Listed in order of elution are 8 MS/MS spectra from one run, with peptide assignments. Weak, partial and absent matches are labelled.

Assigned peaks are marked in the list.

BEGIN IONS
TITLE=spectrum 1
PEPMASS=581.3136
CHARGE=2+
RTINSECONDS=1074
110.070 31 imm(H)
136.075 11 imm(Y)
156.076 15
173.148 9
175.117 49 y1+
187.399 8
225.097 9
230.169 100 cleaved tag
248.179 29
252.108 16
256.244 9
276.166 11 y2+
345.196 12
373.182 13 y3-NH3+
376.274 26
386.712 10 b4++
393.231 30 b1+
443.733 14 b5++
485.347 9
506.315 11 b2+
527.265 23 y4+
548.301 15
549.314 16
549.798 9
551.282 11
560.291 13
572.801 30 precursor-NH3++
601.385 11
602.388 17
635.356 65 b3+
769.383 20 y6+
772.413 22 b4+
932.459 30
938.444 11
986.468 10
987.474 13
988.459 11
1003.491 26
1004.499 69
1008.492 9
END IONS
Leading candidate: (tmt)-YIEHNTR
Confidence: firm, 98%

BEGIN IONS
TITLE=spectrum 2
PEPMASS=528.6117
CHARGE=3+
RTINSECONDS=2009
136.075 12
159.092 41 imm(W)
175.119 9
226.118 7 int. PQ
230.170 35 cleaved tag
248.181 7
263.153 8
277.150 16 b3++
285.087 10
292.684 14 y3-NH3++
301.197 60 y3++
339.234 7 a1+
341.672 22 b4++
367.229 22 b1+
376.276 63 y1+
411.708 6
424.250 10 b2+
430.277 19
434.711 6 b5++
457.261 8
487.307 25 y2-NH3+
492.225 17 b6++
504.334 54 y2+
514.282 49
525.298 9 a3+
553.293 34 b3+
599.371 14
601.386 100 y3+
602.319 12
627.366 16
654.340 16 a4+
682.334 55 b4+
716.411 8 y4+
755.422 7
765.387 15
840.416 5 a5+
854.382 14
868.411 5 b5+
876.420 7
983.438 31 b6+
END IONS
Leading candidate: (tmt)-HGEEWDPQK(tmt)
Confidence: firm, 99%

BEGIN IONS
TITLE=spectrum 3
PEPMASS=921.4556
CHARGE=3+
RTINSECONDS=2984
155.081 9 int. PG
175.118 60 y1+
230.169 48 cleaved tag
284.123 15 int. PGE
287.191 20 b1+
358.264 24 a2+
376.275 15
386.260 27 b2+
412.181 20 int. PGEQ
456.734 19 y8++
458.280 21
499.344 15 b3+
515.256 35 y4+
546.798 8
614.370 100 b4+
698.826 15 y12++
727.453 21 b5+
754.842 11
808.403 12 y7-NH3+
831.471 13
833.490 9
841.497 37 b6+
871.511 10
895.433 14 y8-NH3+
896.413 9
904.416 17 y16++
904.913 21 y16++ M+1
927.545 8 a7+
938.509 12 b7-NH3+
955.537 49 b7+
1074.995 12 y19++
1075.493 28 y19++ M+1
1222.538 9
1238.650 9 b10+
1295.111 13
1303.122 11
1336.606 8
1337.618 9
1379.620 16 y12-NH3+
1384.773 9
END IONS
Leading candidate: (tmt)-GVLDLNNPGEQPEEESPGRPQDR
Confidence: firm, 99%

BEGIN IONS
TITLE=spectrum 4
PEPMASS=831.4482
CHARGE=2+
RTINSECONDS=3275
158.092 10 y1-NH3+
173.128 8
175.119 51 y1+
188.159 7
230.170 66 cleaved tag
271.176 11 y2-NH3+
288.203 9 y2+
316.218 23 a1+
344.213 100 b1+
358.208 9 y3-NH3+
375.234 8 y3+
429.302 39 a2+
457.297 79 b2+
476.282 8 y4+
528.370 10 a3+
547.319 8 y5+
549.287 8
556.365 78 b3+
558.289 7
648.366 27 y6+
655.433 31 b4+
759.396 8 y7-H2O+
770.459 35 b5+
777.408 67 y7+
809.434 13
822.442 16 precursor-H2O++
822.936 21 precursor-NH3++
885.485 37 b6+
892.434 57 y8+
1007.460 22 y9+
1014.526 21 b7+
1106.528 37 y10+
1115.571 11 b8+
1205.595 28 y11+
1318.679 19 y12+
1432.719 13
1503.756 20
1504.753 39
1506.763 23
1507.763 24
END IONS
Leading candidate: (tmt)-NLVVDDETATSLR
Confidence: firm, 99%

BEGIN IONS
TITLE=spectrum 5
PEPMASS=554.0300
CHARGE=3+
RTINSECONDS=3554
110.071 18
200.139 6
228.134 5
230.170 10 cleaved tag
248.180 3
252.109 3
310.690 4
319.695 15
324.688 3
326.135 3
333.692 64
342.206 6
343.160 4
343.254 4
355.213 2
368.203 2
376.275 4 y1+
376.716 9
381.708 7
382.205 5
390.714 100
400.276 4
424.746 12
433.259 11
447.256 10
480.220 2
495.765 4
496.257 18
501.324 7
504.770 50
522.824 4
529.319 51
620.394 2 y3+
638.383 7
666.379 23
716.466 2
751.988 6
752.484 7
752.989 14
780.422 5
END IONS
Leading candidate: (tmt)-K(tmt)PGIVSPFK(tmt)
Confidence: tentative, 50%

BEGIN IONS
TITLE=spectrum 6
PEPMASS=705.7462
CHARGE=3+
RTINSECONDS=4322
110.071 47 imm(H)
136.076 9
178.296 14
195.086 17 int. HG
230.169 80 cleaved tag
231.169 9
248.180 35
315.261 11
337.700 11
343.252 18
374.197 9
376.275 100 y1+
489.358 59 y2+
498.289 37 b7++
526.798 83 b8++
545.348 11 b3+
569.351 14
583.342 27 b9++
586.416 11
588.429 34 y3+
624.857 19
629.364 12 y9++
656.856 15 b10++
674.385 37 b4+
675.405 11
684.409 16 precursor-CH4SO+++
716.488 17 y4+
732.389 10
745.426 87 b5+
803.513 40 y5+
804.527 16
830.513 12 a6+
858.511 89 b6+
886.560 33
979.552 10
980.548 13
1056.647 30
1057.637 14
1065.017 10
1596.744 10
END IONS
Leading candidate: (tmt)-TTIEAIHGLM(ox)SQVIK(tmt)
Confidence: firm, 99%

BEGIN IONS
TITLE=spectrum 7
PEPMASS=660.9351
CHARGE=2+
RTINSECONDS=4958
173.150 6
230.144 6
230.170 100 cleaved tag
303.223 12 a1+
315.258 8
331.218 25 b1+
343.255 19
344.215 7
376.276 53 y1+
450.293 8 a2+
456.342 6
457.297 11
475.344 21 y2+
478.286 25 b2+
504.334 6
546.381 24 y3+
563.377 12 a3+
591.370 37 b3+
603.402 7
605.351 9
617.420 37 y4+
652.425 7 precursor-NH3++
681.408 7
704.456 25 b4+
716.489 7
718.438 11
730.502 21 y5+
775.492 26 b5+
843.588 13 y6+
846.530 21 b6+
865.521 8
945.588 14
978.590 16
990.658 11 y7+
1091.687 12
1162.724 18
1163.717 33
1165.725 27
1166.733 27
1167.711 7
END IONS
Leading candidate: (tmt)-TFLLAAVK(tmt)
Confidence: firm, 99%

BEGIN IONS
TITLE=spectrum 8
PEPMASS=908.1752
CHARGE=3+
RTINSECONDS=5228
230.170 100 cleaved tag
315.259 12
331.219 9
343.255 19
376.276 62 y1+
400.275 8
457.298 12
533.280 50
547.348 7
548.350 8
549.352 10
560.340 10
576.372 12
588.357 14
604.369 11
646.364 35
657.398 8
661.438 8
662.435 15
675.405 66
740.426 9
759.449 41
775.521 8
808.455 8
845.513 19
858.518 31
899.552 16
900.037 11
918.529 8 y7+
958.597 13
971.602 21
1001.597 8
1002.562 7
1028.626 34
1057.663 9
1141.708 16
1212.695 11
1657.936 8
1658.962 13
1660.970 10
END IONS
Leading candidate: (tmt)-NPELSTQLIDIIHTAASQANK(tmt)
Confidence: tentative, 60%
Alternatives: (tmt)-GSQHRGLPRTTSAGYK(tmt)PPPTR (speculative, 5%)

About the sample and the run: Species in the dataset: Homo sapiens and Mus musculus. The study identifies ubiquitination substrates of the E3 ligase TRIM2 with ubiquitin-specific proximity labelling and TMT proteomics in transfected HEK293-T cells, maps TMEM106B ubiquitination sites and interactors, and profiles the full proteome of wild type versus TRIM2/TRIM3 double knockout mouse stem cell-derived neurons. Experimental condition: method: TMT isobaric labelling, high pH reversed-phase fractionation, nanoLC-MS/MS DDA; fraction: fraction 7. Digestion enzyme: trypsin. Fragmentation method: HCD.